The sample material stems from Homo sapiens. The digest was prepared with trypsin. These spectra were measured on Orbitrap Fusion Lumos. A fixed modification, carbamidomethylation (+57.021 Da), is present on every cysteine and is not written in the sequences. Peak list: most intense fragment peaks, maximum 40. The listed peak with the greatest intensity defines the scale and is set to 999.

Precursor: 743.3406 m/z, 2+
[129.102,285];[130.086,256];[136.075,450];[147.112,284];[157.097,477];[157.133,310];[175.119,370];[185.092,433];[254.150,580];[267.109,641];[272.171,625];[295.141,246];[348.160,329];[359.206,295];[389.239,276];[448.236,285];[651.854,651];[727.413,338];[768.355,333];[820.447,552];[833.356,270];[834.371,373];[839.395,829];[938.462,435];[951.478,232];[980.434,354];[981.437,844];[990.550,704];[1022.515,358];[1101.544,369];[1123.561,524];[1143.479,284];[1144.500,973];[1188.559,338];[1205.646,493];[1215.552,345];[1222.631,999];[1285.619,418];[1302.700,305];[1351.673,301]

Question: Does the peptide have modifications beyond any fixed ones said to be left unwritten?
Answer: The answer is no.

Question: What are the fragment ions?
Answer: 175.119 = y1, 272.171 = y2, 359.206 = y3, 833.356 = y7, 980.434 = y8, 1143.479 = y9, 254.150 = b3-H2O, 136.075 = imm Y

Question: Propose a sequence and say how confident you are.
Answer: ASLAYFCQADSPR
Estimated confidence: confident, 99%

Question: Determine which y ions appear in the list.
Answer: y1, y2, y3, y7, y8 and y9.

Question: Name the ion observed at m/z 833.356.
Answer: At m/z 833.356 the ion is y7, which denotes the last 7 residues (CQADSPR), charge 1+.